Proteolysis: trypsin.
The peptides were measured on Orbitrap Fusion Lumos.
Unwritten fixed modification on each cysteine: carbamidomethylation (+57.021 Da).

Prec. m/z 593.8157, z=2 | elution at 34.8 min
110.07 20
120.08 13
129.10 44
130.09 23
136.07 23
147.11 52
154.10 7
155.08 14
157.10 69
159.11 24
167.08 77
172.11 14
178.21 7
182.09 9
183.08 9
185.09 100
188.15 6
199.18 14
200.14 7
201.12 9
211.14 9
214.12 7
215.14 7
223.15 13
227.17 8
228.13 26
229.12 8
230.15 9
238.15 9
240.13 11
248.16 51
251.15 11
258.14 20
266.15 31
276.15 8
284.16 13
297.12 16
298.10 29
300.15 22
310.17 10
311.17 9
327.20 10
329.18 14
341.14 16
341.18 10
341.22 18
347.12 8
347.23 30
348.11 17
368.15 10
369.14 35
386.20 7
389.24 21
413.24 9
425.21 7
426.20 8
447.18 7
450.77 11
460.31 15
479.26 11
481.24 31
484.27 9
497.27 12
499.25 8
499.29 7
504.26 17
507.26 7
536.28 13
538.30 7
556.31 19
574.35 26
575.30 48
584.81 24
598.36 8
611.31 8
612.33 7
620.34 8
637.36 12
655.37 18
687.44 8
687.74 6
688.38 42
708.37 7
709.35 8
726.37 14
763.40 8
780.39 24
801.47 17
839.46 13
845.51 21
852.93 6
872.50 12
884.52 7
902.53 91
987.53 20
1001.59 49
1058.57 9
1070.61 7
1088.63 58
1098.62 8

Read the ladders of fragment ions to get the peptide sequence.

The neutral mass is 1185.617 Da for the 2+ precursor at m/z 593.8157.

y series (read from the C-terminus; start 19.018, water plus a proton):
y1 147.11: +128.09 = K
y2 276.15: +129.04 = E
y3 389.24: +113.09 = L/I
y4 504.26: +115.02 = D
y5 575.30: +71.04 = A
y6 688.38: +113.08 = L/I
y7 801.47: +113.09 = L/I
y8 872.50: +71.03 = A
y9 987.53: +115.03 = D
y10 1058.57: +71.04 = A
From the end of the y ladder to the whole peptide (MH+): 128.05 = Q

b series, N-terminal end first, starting from the mass of a proton (1.007):
b? 499.25: +498.24 = an unassigned stretch
b? 612.33: +113.08 = L/I

Result: QADALIADLEK, 1185.624 Da (calculated). The mass differences alone cannot distinguish L from I.

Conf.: 99%
Peak assignments: 129.10 (y1-H2O), 130.09 (y1-NH3), 147.11 (y1), 172.11 (a2), 182.09 (b2-H2O), 183.08 (b2-NH3), 258.14 (y2-H2O), 276.15 (y2), 297.12 (b3-H2O), 298.10 (b3-NH3), 300.15 (internal DAL), 368.15 (b4-H2O), 369.14 (b4-NH3), 389.24 (y3), 413.24 (internal DALI), 481.24 (b5-H2O), 499.25 (b5), 504.26 (y4), 575.30 (y5), 584.81 (precursor-H2O++), 612.33 (b6), 688.38 (y6), 780.39 (b8-H2O), 801.47 (y7), 872.50 (y8), 987.53 (y9), 1058.57 (y10)